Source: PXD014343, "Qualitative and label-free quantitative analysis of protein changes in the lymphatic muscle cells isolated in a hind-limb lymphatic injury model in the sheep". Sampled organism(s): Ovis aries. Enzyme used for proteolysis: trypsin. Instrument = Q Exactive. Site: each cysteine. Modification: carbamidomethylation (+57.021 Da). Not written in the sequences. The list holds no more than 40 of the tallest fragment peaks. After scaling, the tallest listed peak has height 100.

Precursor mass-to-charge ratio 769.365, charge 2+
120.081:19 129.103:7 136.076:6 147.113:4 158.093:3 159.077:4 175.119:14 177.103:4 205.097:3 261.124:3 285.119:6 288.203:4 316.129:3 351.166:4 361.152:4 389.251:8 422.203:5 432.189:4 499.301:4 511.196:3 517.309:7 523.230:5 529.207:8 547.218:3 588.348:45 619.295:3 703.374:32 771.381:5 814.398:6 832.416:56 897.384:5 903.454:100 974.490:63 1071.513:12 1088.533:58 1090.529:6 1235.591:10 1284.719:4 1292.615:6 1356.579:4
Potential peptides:
1. ASSGFNAAEDAQTLR (confidence 0.99)
Chemical formula: C63H100N20O25
Cleavages seen: 13 of 14
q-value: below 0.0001
Precursor neutral mass: 1536.715 Da
Fragment ions: Imm-F 120.081, y1-NH3 158.093, b2 159.077, y1 175.119, internal GF-CO 177.103, internal GF 205.097, b4-H2O 285.119, y2 288.203, y3 389.251, b5-H2O 432.189, y4-H2O 499.301, y4 517.309, b6-NH3 547.218, y5 588.348, y6 703.374, y7-H2O 814.398, y7 832.416, y8 903.454, y9 974.490, y10-NH3 1071.513, y10 1088.533, y11 1235.591, y12 1292.615